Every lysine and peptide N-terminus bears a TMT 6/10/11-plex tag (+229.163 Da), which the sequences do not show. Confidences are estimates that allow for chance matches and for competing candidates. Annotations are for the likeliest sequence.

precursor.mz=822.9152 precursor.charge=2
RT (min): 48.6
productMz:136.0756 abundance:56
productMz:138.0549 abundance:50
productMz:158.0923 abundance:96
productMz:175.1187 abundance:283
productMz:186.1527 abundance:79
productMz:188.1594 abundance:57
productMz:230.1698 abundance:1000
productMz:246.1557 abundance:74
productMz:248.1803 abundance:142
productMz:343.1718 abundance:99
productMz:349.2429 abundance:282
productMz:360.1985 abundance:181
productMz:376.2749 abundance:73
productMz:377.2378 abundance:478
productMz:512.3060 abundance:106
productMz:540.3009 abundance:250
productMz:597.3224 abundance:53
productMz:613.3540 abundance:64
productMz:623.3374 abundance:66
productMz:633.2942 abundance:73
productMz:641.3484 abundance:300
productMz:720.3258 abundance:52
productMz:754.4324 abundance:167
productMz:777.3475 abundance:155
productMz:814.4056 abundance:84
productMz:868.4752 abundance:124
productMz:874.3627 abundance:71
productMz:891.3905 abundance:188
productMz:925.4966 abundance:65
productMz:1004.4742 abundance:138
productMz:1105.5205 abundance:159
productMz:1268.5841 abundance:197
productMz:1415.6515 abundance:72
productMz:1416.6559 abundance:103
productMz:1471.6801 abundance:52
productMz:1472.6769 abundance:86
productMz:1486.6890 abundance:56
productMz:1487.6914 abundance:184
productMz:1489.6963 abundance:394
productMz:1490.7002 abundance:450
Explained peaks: 175.12 -> y1 +R, 246.16 -> y2 +A, 360.20 -> y3 +N, 633.29 -> y6 +GSE, 720.33 -> y7 +S, 777.35 -> y8 +G, 891.39 -> y9 +N, 1004.47 -> y10 +L, 1105.52 -> y11 +T, 1268.58 -> y12 +Y, 377.24 -> b1 +F, 540.30 -> b2 +Y, 641.35 -> b3 +T, 754.43 -> b4 +L, 868.48 -> b5 +N, 925.50 -> b6 +G, 158.09 -> y1-NH3, 343.17 -> y3-NH3, 874.36 -> y9-NH3, 623.34 -> b3-H2O, 349.24 -> a1, 512.31 -> a2, 613.35 -> a3, 814.41 -> parent-NH3(2+), 136.08 -> immonium Y, 230.17 -> intact tag
Best hit: FYTLNGSGSENAR
Confidence: 0.99
Elemental formula: C68[13C]4H110N19[15N]O24; Calculated monoisotopic mass: 1643.8106 Da; Mass error: +3.2 ppm; Matched intensity: 72%; From protein: Nidogen (Ndg, A1Z877); Protein positions: 227-239; Order taken from the database: G8-E10

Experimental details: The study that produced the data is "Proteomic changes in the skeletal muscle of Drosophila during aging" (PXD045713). Origin (species): Drosophila melanogaster. The sample: run type: fraction series; strain: w1118; material: thorax (skeletal muscle), male; mixed conditions: age 1 week and 8 weeks; fraction: 1. The enzyme used for digestion was trypsin. These are HCD spectra acquired on Orbitrap Fusion.